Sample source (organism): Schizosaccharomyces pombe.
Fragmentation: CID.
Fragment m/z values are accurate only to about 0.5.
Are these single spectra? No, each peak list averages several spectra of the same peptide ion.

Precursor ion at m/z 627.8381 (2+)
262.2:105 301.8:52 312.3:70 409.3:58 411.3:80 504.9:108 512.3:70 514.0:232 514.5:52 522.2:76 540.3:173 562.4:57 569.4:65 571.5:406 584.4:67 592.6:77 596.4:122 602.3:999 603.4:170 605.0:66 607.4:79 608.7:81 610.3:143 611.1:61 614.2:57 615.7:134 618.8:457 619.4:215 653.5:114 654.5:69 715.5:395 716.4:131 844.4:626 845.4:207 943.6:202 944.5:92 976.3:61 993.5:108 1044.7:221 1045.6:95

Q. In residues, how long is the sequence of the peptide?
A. The peptide is 11 residues long.

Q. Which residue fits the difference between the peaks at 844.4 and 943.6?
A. Peak-to-peak difference 99.2; matches valine (V), residue mass 99.1.

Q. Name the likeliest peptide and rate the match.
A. LPTVEIPNESR (prob. 99%)

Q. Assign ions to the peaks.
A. y2 262.2; y5++ 301.8; b3 312.3; b4 411.3; a5 512.3; y9-H2O++ 514.0; b5-H2O 522.2; b5 540.3; y10-H2O++ 562.4; y10++ 571.5; y5-H2O 584.4; y5 602.3; y5 iso1 603.4; p-H2O++ 618.8; b6 653.5; y6 715.5; y6 iso1 716.4; y7 844.4; y7 iso1 845.4; y8 943.6; y8 iso1 944.5; b9 993.5; y9 1044.7; y9 iso1 1045.6

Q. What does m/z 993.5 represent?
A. The peak at m/z 993.5 belongs to b9, i.e. the first 9 residues (LPTVEIPNE), charge 1+.

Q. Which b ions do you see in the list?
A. b3, b4, b5, b6 and b9.

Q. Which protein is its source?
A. Hydroxamate-type ferrichrome siderophore peptide synthetase (sib1, Q9P7T1), residues 1882 to 1892.

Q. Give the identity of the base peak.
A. m/z 602.3 is identified as y5, representing the last 5 residues (PNESR), charge 1+.